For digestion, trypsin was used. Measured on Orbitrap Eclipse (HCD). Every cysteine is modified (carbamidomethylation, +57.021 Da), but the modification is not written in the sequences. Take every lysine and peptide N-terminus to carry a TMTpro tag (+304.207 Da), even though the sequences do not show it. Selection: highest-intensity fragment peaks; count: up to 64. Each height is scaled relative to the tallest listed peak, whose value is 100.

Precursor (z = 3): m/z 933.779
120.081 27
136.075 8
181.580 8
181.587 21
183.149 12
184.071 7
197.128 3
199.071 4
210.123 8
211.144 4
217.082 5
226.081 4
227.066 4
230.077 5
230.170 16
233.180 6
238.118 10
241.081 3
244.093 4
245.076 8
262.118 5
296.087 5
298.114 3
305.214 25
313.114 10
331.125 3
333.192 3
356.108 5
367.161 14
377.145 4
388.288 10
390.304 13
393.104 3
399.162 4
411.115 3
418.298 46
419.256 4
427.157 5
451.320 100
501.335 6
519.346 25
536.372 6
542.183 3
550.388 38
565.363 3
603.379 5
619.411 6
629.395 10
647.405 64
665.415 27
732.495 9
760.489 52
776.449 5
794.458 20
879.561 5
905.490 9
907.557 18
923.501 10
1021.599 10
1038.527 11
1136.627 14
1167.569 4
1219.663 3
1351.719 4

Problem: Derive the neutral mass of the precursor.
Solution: It is 2798.315 Da, since (m/z − 1.00728) × 3 gives that value.

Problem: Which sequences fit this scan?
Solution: ITQLFNDTNS[Phospho]NEDEEDVK (fairly confident); or ITQLFNDT[Phospho]NSNEDEEDVK (doubtful)
These differ only in where the modification sits.

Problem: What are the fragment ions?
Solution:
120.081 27 imm. F
136.075 8 ?
181.580 8 ?
181.587 21 ?
183.149 12 ?
184.071 7 ?
197.128 3 ?
199.071 4 int DT-H2O
210.123 8 ?
211.144 4 ?
217.082 5 int DT
226.081 4 int NE-H2O
227.066 4 int ED-H2O
230.077 5 int ND
230.170 16 ?
233.180 6 ?
238.118 10 ?
241.081 3 ?
244.093 4 int NE
245.076 8 int ED
262.118 5 int FN
296.087 5 ?
298.114 3 ?
305.214 25 whole tag
313.114 10 int NDT-H2O
331.125 3 int NDT
333.192 3 ?
356.108 5 ?
367.161 14 ?
377.145 4 int FND
388.288 10 ?
390.304 13 a1
393.104 3 ?
399.162 4 ?
411.115 3 ?
418.298 46 b1
419.256 4 ?
427.157 5 ?
451.320 100 y1
501.335 6 b2-H2O
519.346 25 b2
536.372 6 ?
542.183 3 ?
550.388 38 y2
565.363 3 ?
603.379 5 ?
619.411 6 a3
629.395 10 b3-H2O
647.405 64 b3
665.415 27 y3
732.495 9 a4
760.489 52 b4
776.449 5 y4-H2O
794.458 20 y4
879.561 5 a5
905.490 9 y5-H2O
907.557 18 b5
923.501 10 y5
1021.599 10 b6
1038.527 11 y6
1136.627 14 b7
1167.569 4 y7
1219.663 3 b8-H2O
1351.719 4 b9

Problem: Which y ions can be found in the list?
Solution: y1, y2, y3, y4, y5, y6 and y7.